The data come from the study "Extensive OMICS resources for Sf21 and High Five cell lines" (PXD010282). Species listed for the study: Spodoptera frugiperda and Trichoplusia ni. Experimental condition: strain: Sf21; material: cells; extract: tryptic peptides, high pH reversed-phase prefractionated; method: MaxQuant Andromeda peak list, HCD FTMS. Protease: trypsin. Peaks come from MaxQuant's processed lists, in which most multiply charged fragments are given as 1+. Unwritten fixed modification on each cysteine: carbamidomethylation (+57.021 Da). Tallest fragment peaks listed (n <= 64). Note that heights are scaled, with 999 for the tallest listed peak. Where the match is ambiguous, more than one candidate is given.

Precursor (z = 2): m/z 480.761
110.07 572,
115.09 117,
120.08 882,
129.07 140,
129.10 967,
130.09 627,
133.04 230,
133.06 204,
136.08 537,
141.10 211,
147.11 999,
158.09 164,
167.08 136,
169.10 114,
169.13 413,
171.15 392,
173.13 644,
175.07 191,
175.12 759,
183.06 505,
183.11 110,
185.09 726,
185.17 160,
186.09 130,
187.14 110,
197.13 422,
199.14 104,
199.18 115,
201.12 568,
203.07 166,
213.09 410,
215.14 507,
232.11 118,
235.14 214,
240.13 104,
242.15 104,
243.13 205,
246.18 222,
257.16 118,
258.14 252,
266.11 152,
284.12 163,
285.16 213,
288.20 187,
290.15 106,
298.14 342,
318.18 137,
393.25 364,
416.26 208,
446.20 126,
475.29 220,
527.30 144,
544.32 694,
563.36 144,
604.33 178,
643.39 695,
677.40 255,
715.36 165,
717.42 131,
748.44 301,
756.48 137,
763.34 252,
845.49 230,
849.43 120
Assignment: DPANGIFVK
Est. probability: 99%
PTMs: none
Explained intensity: 35%
Backbone bonds with an ion: 7 of 8
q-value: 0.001
Residues whose order the peaks leave open: G5-I6
Matched peaks: imm(F) at 120.08; y1-H2O at 129.10; y1-NH3 at 130.09; y1 at 147.11; a2 at 185.09; b2 at 213.09; y2 at 246.18; b3-H2O at 266.11; b3 at 284.12; internal NGI at 285.16; internal GIF at 318.18; y3 at 393.25; y5 at 563.36; y6 at 677.40; y7 at 748.44; y8 at 845.49